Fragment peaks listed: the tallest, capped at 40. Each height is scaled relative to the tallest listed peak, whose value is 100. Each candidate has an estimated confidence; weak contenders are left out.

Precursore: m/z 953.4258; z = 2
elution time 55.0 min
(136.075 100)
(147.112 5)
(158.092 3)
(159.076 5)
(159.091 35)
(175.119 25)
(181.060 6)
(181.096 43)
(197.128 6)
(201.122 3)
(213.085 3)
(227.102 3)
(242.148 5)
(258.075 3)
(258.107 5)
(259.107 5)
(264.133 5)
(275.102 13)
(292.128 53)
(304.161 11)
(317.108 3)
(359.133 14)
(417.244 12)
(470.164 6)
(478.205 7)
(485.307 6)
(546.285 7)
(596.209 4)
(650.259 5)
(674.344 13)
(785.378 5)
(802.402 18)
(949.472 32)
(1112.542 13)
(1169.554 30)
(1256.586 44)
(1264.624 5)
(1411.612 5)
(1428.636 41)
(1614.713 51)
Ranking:
1) YQWD[Carbamidomethyl]SGYFQQEIER (0.90)
Mods: carbamidomethylation on D4
Chemical formula: C86H116N22O28
Monoisotopic mass: 1904.8329 Da
Bonds covered: 12 of 13
Source protein: Photosystem II CP47 reaction center protein (psbB, A0A6B9XNA4)
Taxon: Phaeodactylum tricornutum
Stretches of unproven order: Y1-Q2
Marked peaks:
(136.075 100) Imm-Y
(147.112 5) unassigned
(158.092 3) y(1)-NH3
(159.076 5) unassigned
(159.091 35) Imm-W
(175.119 25) y(1)
(181.060 6) unassigned
(181.096 43) unassigned
(197.128 6) unassigned
(201.122 3) unassigned
(213.085 3) unassigned
(227.102 3) unassigned
(242.148 5) unassigned
(258.075 3) unassigned
(258.107 5) QE internal
(259.107 5) unassigned
(264.133 5) a(2)
(275.102 13) b(2)-NH3
(292.128 53) b(2)
(304.161 11) y(2)
(317.108 3) D[Carbamidomethyl]SG internal
(359.133 14) WD[Carbamidomethyl] internal
(417.244 12) y(3)
(470.164 6) unassigned
(478.205 7) b(3)
(485.307 6) unassigned
(546.285 7) y(4)
(596.209 4) unassigned
(650.259 5) b(4)
(674.344 13) y(5)
(785.378 5) y(6)-NH3
(802.402 18) y(6)
(949.472 32) y(7)
(1112.542 13) y(8)
(1169.554 30) y(9)
(1256.586 44) y(10)
(1264.624 5) unassigned
(1411.612 5) y(11)-NH3
(1428.636 41) y(11)
(1614.713 51) y(12)

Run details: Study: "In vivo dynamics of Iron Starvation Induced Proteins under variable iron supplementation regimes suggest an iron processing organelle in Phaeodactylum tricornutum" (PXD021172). In terms of species, the sample is from Phaeodactylum tricornutum. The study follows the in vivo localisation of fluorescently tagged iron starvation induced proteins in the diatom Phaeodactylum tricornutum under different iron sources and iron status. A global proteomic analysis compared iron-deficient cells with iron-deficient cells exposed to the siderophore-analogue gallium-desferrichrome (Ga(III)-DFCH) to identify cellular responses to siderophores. Sample conditions: material: cells. Proteolysis: trypsin. Analysis was carried out on Q Exactive Plus.